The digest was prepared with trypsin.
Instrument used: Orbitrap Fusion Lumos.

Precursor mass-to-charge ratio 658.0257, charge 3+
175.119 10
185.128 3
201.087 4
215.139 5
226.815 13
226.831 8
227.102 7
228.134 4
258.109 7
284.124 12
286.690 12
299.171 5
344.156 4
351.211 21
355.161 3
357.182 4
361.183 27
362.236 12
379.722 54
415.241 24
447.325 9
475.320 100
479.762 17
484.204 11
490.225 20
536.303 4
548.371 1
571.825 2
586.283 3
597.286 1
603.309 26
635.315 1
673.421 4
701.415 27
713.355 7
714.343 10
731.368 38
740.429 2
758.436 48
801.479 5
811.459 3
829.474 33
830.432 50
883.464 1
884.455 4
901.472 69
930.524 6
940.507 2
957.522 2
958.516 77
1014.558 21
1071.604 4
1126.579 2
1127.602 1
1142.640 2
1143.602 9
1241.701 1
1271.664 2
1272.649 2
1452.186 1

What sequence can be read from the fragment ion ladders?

With a charge of 3+, the precursor at m/z 658.0257 amounts to 1971.055 Da as a neutral molecule.

y fragments, read from the C-terminus, starting with one water and one proton (19.018):
y1 175.119: +156.101 = R
y ion 361.183: +186.064 = a gap (could be W, or A + D, or E + G, in either order)
y ion 490.225: +129.042 = E
y ion 603.309: +113.084 = L/I
y ion 731.368: +128.059 = Q
y ion 830.432: +99.064 = V
y ion 901.472: +71.040 = A
y ion 1014.558: +113.086 = L/I
y ion 1143.602: +129.044 = E
y ion 1271.664: +128.062 = a gap (could be Q, or A + G, in either order)
Going from the last y ion to the whole peptide (MH+): 700.40 = an open gap

From a start of one proton (1.007), the b ions read from the N-terminal end:
b1 362.236: +361.229 = G with the terminal +304.21
b2 475.320: +113.084 = L/I
b4 701.415: +226.095 = a gap (could be E + P, in either order)
b5 758.436: +57.021 = G
b6 829.474: +71.038 = A
b7 958.516: +129.042 = E
b8 1071.604: +113.088 = L/I
b9 1142.640: +71.036 = A
b10 1241.701: +99.061 = V

From these steps alone: [+304.2071]-GL[226.095]GAELAVQLE[186.064]R. I and L are not distinguished.

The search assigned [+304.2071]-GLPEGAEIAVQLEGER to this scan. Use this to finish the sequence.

Gap 226.095 -> PE (226.095)
Gap 186.064 -> GE (186.064)
Calculated mass 1971.060 Da; observed 1971.055 Da.

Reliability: 99%
Assigned peaks:
y1	175.119
int(IA)	185.128
int(AE)	201.087
int(PE)	227.102
int(VQ)	228.134
int(EGA)	258.109
int(PEG)	284.124
int(AVQ)	299.171
y3-17	344.156
int(PEGA)	355.161
y6-18^2	357.182
y3	361.183
b1	362.236
a2	447.325
b2	475.320
int(PEGAE)	484.204
y4	490.225
y5-17	586.283
int(PEGAEI)	597.286
y5	603.309
a4	673.421
b4	701.415
y6-18	713.355
y6-17	714.343
y6	731.368
b5-18	740.429
b5	758.436
a6	801.479
b6-18	811.459
b6	829.474
y7	830.432
y8-18	883.464
y8-17	884.455
y8	901.472
a7	930.524
b7-18	940.507
b7	958.516
y9	1014.558
b8	1071.604
y10-17	1126.579
b9	1142.640
y10	1143.602
b10	1241.701
y12	1271.664